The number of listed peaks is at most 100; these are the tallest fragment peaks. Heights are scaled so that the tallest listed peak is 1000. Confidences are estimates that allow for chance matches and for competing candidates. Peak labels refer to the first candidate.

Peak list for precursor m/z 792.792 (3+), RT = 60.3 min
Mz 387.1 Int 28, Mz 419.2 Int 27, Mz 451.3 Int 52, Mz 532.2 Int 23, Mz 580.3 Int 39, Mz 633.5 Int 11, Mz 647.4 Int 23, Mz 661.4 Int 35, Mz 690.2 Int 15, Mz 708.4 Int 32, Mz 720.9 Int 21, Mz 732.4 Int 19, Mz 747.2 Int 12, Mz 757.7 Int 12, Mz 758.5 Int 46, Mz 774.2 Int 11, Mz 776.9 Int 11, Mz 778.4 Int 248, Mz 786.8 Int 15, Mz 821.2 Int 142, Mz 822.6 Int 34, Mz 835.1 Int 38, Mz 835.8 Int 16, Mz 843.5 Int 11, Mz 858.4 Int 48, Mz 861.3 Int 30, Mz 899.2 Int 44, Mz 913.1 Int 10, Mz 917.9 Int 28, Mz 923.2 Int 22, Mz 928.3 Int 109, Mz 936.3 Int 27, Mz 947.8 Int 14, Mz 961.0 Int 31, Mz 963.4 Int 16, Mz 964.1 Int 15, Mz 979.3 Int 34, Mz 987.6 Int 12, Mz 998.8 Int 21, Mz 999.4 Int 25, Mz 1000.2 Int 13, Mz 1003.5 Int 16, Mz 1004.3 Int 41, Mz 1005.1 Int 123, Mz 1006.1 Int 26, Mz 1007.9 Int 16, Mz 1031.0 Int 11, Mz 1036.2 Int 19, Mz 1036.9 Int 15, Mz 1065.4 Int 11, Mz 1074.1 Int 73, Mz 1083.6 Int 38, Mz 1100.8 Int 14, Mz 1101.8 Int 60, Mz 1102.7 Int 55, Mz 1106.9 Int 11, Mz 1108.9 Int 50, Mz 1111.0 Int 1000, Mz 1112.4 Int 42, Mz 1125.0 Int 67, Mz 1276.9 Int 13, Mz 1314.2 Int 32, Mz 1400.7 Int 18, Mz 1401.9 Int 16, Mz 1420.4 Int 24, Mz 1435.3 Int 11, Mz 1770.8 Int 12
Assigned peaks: y1 +K(tmtpro) at 451.3, y2 +E at 580.3, y3 +Q at 708.4, y6 +FDL at 1083.6, y7++ +K(tmtpro) at 758.5, y9++ +AE at 858.4, y10++ +E at 923.2, b1 +(tmtpro)-N at 419.2, b2 +L at 532.2, b3 +E at 661.4, b4 +A at 732.4, b5 +E at 861.3, b6++ +K(tmtpro) at 647.4, b7++ +F at 720.9, b8++ +D at 778.4, b9++ +L at 835.1, b10++ +Q at 899.2
Proposed peptides:
  (tmtpro)-NLEAEK(tmtpro)FDLQEK(tmtpro): 99%
Mods: a TMTpro tag on the N-terminus, a TMTpro tag on K6 and a TMTpro tag on K12 | Formula: C88[13C]21H177N19[15N]6O32 | Share of listed intensity explained: 24% | Bond coverage: 11 of 11 | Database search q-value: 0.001 | Protein match: Troponin T, cardiac muscle (TNNT2, P45379) | Neutral mass: 2375.354 Da | Specificity: one end was not made by the enzyme

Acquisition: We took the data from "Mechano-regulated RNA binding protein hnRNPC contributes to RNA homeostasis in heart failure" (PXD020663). Sample: Homo sapiens. FASP tryptic digestion, TMTpro 16-plex or TMT 10-plex labelling, basic reversed-phase prefractionation into 10 concatenated fractions, nanoLC on C18 Orbitrap Fusion Lumos, data-dependent SPS-MS3 reporter quantitation. Protease used: trypsin. Precursors were fragmented using CID; instrument: Orbitrap Fusion Lumos. The fragment scans are low resolution (about ±0.5 m/z).